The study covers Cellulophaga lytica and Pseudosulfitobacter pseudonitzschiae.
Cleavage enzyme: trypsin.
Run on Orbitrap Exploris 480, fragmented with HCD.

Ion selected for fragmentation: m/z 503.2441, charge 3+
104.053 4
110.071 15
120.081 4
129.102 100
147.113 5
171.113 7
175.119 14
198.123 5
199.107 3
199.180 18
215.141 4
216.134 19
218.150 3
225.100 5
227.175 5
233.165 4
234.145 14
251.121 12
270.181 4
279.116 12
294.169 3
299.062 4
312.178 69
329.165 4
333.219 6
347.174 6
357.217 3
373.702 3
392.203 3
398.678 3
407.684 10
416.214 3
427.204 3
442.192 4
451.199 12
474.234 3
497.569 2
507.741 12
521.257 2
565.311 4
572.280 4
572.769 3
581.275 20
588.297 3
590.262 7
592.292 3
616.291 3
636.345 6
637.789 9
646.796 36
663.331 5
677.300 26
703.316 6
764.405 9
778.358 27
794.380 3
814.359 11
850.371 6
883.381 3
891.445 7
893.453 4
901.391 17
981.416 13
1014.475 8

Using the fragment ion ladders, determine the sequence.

The precursor ion at m/z 503.2441 carries charge 3+, so its neutral mass is 1506.710 Da.

y ions in order from the C-terminus, measured from water plus a proton (19.018):
y1 175.119: +156.101 = R
y2 312.178: +137.059 = H
y3 427.204: +115.026 = D
y4 590.262: +163.058 = Y
y5 677.300: +87.038 = S
y6 814.359: +137.059 = H
y7 901.391: +87.032 = S
y8 1014.475: +113.084 = L/I
Going from the last y ion to the whole peptide (MH+): 493.24 = a gap, not read here

The b ions, taken from the N-terminus, build up from a proton (1.007):
b2 216.134: +215.127 = possibly K + S (order not shown)
b3 347.174: +131.040 = M

Between the cleavages of b 347.174 and y 1014.475, by the precursor mass: 147.08 = F

Together the steps give [215.127]MFLSHSYDHR, with each open stretch written as its mass. Leu and Ile weigh the same, so both are written L.

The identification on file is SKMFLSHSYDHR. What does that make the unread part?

215.127 = SK (calculated 215.127)
Total: 1506.704 Da calculated, 1506.710 Da from the precursor.

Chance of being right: 0.99
Ion assignments: imm(M) (104.053), imm(H) (110.071), imm(F) (120.081), y1 (175.119), b2-18 (198.123), b2-17 (199.107), b2 (216.134), internal SH (225.100), internal MF-28 (251.121), internal MF (279.116), y2-18 (294.169), y2 (312.178), b3-18 (329.165), b3 (347.174), internal MFL (392.203), y6-18^2 (398.678), y6^2 (407.684), b7^2 (416.214), y3 (427.204), y7-18^2 (442.192), y7^2 (451.199), y11^3 (474.234), precursor-17^3 (497.569), y8^2 (507.741), y9^2 (581.275), y4 (590.262), y10-18^2 (637.789), y10^2 (646.796), y5 (677.300), y6 (814.359), y7-18 (883.381), y7 (901.391), y8 (1014.475)
Likely co-fragmented peptide: LEQAYVQR, 2+, precursor 503.77. Ions: y4 (565.311), y5 (636.345), y6 (764.405), y7 (893.453)